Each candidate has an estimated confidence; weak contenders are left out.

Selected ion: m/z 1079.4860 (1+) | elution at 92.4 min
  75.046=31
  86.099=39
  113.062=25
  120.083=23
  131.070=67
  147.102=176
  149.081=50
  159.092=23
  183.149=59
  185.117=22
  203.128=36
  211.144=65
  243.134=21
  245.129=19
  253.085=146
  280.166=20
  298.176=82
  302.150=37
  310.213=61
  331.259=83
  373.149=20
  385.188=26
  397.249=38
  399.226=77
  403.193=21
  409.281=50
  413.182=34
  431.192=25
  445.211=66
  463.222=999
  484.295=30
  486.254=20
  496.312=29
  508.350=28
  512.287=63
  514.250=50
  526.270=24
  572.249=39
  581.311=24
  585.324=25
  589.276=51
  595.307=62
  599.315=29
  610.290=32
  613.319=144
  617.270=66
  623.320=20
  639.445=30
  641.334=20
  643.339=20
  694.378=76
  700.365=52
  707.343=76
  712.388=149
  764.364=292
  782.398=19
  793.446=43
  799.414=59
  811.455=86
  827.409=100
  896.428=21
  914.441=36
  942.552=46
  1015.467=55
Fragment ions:
| m/z | ion |
|---|---|
| 253.085 | y2 |
| 463.222 | y4 |
| 610.290 | y5 |
| 707.343 | y6 |
| 764.364 | y7 |
| 373.149 | b3 |
| 617.270 | b5 |
| 827.409 | b7 |
| 914.441 | b8 |
| 399.226 | y4-CH4SO |
| 445.211 | y4-H2O |
| 700.365 | y7-CH4SO |
| 896.428 | b8-H2O |
| 589.276 | a5 |
| 799.414 | a7 |
| 183.149 | internal PL-CO |
| 211.144 | internal PL |
| 245.129 | internal PF |
| 280.166 | internal PLS-H2O |
| 298.176 | internal PLS |
| 302.150 | internal GPF |
| 431.192 | internal EGPF |
| 86.099 | immonium L/I |
| 120.083 | immonium F |
| 159.092 | immonium W |
Peptide: WEGPFPLSM[Oxidation]
Posterior probability: 99%
Other candidates: none
Molecular formula: C51H70N10O14S
Error: -0.6 ppm
Bond coverage: 6 of 8
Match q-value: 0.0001
Source protein: Protein THEMIS2 (THEMIS2, Q5TEJ8)
Protein's organism: Homo sapiens
Order not fixed by the main ion series: W1-E2, P6-L7

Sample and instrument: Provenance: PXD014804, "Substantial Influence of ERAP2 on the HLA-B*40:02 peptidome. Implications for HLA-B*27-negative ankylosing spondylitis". The material is from Homo sapiens. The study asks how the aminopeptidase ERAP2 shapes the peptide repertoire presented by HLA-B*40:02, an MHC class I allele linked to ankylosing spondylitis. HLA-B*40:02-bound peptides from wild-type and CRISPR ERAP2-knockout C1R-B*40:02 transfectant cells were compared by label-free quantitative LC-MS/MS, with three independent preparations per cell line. Conditions of this sample: strain: HMy2.C1R transfected with HLA-B*40:02; material: B lymphoblastoid cells; extract: HLA class I-bound peptides (W6/32 immunoaffinity, acid elution). No enzymatic digestion preceded the measurement of these peptides. Instrument = Q Exactive; fragmentation = HCD.